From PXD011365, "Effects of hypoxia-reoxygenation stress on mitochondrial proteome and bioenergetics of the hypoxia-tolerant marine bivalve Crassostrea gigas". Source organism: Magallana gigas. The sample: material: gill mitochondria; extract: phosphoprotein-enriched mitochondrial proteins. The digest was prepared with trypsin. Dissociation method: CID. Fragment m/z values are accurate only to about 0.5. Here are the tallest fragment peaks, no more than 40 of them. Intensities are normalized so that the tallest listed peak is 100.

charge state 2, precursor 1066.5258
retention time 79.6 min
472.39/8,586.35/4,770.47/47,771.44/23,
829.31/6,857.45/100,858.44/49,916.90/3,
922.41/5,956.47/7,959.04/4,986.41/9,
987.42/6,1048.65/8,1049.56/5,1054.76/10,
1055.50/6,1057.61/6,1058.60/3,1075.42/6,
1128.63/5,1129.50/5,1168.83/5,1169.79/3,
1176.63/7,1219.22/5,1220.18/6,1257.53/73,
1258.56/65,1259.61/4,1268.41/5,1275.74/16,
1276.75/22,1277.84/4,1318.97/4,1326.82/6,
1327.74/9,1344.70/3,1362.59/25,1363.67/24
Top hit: [Acetyl]-ASSASTGVETAATVSPSNPSLR
Probability correct: 90%
Modifications: acetylation on the N-terminus | Formula: C87H146N26O36 | Monoisotopic mass: 2131.0393 Da | Error: -1.1 ppm | Intensity explained: 77% | Neutral mass: 2131.037 Da | Stretches of unproven order: A1-A11, P16-N18, P19-R22
Peak identities:
472.39/8 [y4],586.35/4 [?],770.47/47 [y7],771.44/23 [y7 iso1],
829.31/6 [?],857.45/100 [y8],858.44/49 [y8 iso1],916.90/3 [?],
922.41/5 [?],956.47/7 [y9],959.04/4 [?],986.41/9 [b11-H2O],
987.42/6 [b11-H2O iso1],1048.65/8 [?],1049.56/5 [?],1054.76/10 [?],
1055.50/6 [?],1057.61/6 [?],1058.60/3 [?],1075.42/6 [b12],
1128.63/5 [y11],1129.50/5 [?],1168.83/5 [?],1169.79/3 [?],
1176.63/7 [b13],1219.22/5 [?],1220.18/6 [?],1257.53/73 [b14-H2O],
1258.56/65 [b14-H2O iso1],1259.61/4 [?],1268.41/5 [?],1275.74/16 [b14],
1276.75/22 [?],1277.84/4 [?],1318.97/4 [?],1326.82/6 [?],
1327.74/9 [?],1344.70/3 [b15-H2O],1362.59/25 [b15],1363.67/24 [b15 iso1]